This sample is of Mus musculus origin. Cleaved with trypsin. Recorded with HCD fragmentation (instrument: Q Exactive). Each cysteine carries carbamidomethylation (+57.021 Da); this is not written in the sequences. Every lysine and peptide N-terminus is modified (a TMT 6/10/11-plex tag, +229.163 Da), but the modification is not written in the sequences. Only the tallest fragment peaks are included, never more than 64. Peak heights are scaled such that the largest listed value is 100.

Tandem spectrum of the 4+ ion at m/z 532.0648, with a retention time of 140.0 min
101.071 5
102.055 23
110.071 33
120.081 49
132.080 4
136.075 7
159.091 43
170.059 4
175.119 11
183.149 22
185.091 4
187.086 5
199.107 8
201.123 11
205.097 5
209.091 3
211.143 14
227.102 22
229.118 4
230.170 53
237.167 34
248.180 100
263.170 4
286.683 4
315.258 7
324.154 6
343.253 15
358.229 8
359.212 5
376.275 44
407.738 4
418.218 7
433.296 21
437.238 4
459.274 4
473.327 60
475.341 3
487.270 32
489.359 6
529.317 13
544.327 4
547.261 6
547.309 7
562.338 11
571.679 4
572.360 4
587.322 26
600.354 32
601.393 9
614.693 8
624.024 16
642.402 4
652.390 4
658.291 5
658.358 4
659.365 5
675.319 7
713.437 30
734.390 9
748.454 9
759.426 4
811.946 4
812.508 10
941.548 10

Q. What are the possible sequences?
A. QEILVEPEPLFGAPK (prob. 99%)

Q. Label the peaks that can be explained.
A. y2 473.327; whole tag 230.170; imm F 120.081; y1 376.275; y2++ 237.167; b3 600.354; b2 487.270; b4 713.437; imm E 102.055; b6 941.548; b5 812.508; y5 748.454; b1 358.229; internal PEP 324.154; imm Q 101.071; a3 572.360; a2 459.274; internal PEPL 437.238

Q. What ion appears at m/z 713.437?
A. m/z 713.437 is due to b4, that is, the first 4 residues (QEIL), charge 1+.

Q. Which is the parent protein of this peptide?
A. UBX domain-containing protein 7 (Ubxn7, G5E8R8), residues 85 to 99.